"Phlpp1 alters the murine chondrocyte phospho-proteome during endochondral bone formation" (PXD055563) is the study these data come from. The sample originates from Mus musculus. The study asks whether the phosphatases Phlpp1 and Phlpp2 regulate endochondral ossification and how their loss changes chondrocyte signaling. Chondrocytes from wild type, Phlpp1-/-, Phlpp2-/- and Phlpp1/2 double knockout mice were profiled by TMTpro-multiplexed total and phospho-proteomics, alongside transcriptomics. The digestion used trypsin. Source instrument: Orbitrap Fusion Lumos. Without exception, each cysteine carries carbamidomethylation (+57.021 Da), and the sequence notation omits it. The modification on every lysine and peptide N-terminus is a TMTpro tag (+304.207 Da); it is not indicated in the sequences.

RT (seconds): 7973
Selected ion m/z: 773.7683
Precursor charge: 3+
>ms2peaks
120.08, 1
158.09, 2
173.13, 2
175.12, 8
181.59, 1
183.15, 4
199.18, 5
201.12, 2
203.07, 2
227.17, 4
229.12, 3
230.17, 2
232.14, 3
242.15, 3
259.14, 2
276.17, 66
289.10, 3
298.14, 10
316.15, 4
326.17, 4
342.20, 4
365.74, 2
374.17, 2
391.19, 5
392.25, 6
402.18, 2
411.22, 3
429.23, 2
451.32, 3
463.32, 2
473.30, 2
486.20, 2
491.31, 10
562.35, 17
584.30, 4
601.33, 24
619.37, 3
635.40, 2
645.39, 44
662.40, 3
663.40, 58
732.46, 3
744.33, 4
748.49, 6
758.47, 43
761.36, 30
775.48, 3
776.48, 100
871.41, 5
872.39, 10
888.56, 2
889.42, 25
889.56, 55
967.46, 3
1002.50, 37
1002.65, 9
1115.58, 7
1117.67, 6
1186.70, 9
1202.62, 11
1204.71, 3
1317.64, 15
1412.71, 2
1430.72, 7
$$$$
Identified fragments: 158.09 [y1-NH3]; 173.13 [internal-SL-CO]; 175.12 [y1]; 199.18 [internal-LI-CO]; 201.12 [internal-SL]; 203.07 [internal-DS]; 227.17 [internal-LI]; 229.12 [internal-LD]; 242.15 [internal-LQ]; 259.14 [y2-NH3]; 276.17 [y2]; 289.10 [internal-QC]; 298.14 [internal-LDS-H2O]; 316.15 [internal-LDS]; 326.17 [internal-PID]; 342.20 [internal-ILD]; 374.17 [y3-NH3]; 391.19 [y3]; 392.25 [b1]; 402.18 [internal-LQC]; 429.23 [internal-ILDS]; 463.32 [a2]; 473.30 [b2-H2O]; 486.20 [internal-CPID]; 491.31 [b2]; 562.35 [b3]; 584.30 [y5-NH3]; 601.33 [y5]; 635.40 [a4]; 645.39 [b4-H2O]; 663.40 [b4]; 744.33 [y6-NH3]; 748.49 [a5]; 758.47 [b5-H2O]; 761.36 [y6]; 776.48 [b5]; 871.41 [y7-H2O]; 872.39 [y7-NH3]; 889.42 [y7]; 889.56 [b6]; 1002.50 [y8]; 1002.65 [b7]; 1115.58 [y9]; 1117.67 [b8]; 1186.70 [b9-H2O]; 1202.62 [y10]; 1204.71 [b9]; 1317.64 [y11]; 1412.71 [y12-H2O]; 1430.72 [y12]
Leading candidate: SVATLILDSLLQCPIDTR
ID confidence: 0.99
Alternative assignments: none in contention
PTMs: only the fixed ones
Intensity explained: 95%
Backbone bonds with an ion: 16 of 17
From protein: Actin-related protein 10 (Actr10, Q9QZB7)
Organism: Mus musculus
Measured neutral mass: 2318.283 Da
Order not shown by the fragments: P14-I15